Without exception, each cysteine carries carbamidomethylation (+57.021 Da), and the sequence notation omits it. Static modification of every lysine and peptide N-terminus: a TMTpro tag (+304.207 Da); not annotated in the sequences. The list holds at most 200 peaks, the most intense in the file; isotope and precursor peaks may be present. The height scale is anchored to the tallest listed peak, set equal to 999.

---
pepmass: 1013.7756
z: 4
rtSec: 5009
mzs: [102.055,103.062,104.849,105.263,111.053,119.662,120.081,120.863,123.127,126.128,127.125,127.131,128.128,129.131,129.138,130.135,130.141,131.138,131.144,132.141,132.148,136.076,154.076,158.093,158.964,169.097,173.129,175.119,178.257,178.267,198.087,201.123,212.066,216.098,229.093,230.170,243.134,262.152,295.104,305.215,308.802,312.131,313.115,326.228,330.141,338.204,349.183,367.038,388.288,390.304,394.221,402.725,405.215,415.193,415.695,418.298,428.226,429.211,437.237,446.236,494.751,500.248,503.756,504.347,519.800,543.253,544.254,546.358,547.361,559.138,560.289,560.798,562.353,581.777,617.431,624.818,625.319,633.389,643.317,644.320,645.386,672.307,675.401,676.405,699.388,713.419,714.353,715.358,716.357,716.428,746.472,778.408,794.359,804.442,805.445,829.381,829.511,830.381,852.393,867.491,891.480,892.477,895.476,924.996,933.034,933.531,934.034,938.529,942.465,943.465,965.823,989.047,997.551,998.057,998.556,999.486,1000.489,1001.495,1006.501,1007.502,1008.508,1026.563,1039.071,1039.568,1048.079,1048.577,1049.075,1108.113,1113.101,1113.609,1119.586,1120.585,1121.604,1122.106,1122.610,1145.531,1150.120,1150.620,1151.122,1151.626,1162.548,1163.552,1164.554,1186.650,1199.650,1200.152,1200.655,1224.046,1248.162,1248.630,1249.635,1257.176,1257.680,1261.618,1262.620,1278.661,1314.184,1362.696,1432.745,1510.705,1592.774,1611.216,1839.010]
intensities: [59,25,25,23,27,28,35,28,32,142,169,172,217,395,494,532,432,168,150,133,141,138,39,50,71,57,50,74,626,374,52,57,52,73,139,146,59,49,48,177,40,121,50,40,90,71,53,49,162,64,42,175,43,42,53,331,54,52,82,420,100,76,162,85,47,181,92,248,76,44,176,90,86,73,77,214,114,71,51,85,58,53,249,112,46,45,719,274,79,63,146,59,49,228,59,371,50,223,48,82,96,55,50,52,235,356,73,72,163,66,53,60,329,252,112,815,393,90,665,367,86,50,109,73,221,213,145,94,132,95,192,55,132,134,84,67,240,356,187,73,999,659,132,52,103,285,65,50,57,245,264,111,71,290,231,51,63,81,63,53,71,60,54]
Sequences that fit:
1. LQEESDLELAKETFGVNNTVYGIDAM[+15.9949]NPSSR [0.85]
2. anything else [0.15]
Modified residues: oxidation on M26; Calculated mass: 4051.0341 Da; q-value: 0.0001; Observed mass: 4051.073 Da
Ion assignments: 175.12 is y1 +R; 262.15 is y2 +S; 349.18 is y3 +S; 446.24 is y4 +P; 418.30 is b1 +L; 546.36 is b2 +Q; 675.40 is b3 +E; 804.44 is b4 +E; 891.48 is b5 +S; 1006.50 is b6 +D; 1119.59 is b7 +L; 1248.63 is b8 +E; 1432.75 is b10 +LA; 933.03 is b11^2+ +K; 997.55 is b12^2+ +E; 1048.08 is b13^2+ +T; 1121.60 is b14^2+ +F; 1150.12 is b15^2+ +G; 1199.65 is b16^2+ +V; 158.09 is y1-NH3; 428.23 is y4-H2O; 429.21 is y4-NH3; 543.25 is y5-NH3; 643.32 is y6-CH4SO; 714.35 is y7-CH4SO; 829.38 is y8-CH4SO; 942.47 is y9-CH4SO; 999.49 is y10-CH4SO; 1162.55 is y11-CH4SO; 1261.62 is y12-CH4SO; 989.05 is b12-NH3^2+; 1039.07 is b13-H2O^2+; 1113.10 is b14-NH3^2+; 1248.16 is b17-NH3^2+; 390.30 is a1; 312.13 is internal NNT-H2O; 330.14 is internal NNT; 405.22 is internal TFGV; 617.43 is internal LAK; 633.39 is internal AKE; 746.47 is internal ELAK; 102.06 is E immonium; 120.08 is F immonium; 136.08 is Y immonium; 305.22 is tag ion; 126.13 is reporter; 127.13 is reporter; 127.13 is reporter; 128.13 is reporter; 129.13 is reporter; 129.14 is reporter; 130.14 is reporter; 130.14 is reporter; 131.14 is reporter; 131.14 is reporter; 132.14 is reporter; 132.15 is reporter; 544.25 is y5-NH3 iso1; 547.36 is b2 iso1; 676.41 is b3 iso1; 715.36 is y7-CH4SO iso1; 716.36 is y7-CH4SO iso2; 805.45 is b4 iso1; 830.38 is y8-CH4SO iso1; 892.48 is b5 iso1; 933.53 is b11^2+ iso1; 934.03 is b11^2+ iso2; 943.47 is y9-CH4SO iso1; 998.06 is b12^2+ iso1; 998.56 is b12^2+ iso2; 1000.49 is y10-CH4SO iso1; 1001.50 is y10-CH4SO iso2; 1007.50 is b6 iso1; 1008.51 is b6 iso2; 1039.57 is b13-H2O^2+ iso1; 1048.58 is b13^2+ iso1; 1049.08 is b13^2+ iso2; 1113.61 is b14-NH3^2+ iso1; 1120.59 is b7 iso1; 1122.11 is b14^2+ iso1; 1122.61 is b14^2+ iso2; 1150.62 is b15^2+ iso1; 1151.12 is b15^2+ iso2; 1151.63 is b15^2+ iso3; 1163.55 is y11-CH4SO iso1; 1164.55 is y11-CH4SO iso2; 1200.15 is b16^2+ iso1; 1200.66 is b16^2+ iso2; 1249.64 is b8 iso1; 1262.62 is y12-CH4SO iso1

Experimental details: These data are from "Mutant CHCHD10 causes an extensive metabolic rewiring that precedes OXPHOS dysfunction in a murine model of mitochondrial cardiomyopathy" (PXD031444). The biological source of the sample is Mus musculus. Experimental condition: material: heart. Protein cleavage by trypsin. Acquisition details: instrument Orbitrap Fusion Lumos, fragmentation HCD.